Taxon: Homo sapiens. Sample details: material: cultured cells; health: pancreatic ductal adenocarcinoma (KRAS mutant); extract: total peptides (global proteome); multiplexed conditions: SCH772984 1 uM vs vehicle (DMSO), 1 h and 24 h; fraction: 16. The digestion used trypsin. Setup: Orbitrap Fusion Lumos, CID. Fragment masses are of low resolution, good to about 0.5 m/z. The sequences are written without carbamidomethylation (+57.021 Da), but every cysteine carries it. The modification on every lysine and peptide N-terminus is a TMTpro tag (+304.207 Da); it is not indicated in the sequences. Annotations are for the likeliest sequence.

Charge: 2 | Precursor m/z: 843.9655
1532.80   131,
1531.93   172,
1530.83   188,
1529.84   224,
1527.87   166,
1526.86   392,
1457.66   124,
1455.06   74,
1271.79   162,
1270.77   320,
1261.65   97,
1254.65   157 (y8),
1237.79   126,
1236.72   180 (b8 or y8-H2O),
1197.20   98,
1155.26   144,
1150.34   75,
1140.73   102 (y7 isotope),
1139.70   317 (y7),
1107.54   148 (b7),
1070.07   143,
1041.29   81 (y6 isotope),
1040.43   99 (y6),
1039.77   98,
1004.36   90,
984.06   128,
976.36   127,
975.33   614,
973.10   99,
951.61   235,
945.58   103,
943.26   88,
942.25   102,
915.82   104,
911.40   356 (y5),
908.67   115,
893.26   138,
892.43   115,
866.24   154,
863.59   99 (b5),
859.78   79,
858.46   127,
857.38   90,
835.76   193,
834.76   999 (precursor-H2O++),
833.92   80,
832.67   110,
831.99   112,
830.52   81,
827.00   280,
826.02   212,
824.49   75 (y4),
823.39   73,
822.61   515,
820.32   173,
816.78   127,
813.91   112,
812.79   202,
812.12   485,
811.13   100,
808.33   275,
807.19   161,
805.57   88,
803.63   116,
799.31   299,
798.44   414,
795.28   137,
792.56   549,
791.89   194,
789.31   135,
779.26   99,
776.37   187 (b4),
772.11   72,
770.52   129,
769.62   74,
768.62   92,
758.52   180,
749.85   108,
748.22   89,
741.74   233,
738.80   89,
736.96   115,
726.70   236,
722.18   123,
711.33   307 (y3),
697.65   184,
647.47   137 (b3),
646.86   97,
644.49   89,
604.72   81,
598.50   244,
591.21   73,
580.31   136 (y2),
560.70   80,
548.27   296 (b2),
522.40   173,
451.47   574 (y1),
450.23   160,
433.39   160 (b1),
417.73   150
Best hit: QDVESLMEK (confidence 99%)
Precursor error: +0.6 ppm; Intensity explained: 25%; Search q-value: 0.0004; Source protein: Coiled-coil domain-containing protein 91 (CCDC91, Q7Z6B0); Species: Homo sapiens; Precursor neutral mass: 1685.916 Da; Residues the ladder does not order: none